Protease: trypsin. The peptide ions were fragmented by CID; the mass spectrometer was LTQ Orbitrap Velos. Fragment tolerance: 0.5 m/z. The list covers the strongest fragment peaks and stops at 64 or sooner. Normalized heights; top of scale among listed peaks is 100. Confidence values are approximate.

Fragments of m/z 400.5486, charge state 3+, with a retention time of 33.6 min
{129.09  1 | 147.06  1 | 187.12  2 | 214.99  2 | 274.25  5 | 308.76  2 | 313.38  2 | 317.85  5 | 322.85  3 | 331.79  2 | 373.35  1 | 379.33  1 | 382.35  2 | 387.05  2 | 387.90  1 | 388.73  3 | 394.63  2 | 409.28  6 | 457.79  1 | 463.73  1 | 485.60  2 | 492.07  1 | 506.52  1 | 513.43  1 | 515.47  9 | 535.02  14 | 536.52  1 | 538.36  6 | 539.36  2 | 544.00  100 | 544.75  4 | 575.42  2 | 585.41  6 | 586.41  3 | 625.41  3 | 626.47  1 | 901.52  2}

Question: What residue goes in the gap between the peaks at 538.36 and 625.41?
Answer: The gap equals 87.05 and corresponds to serine (S), which has a residue mass of 87.03.

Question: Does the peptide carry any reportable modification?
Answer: No, nothing to report.

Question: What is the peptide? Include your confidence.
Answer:
#1 LGKEFSEYVK - firm

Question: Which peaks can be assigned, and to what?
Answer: 313.38 = y5++ | 322.85 = b6-H2O++ | 331.79 = b6++ | 409.28 = y3 | 515.47 = y8++ | 535.02 = y9-H2O++ | 538.36 = y4 | 539.36 = y4 isotope | 544.00 = y9++ | 575.42 = b5 | 625.41 = y5 | 626.47 = y5 isotope | 901.52 = y7

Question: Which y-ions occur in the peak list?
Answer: y3, y4, y5, y7, y8 and y9.

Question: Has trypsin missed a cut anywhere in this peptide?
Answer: 1 missed: after K3.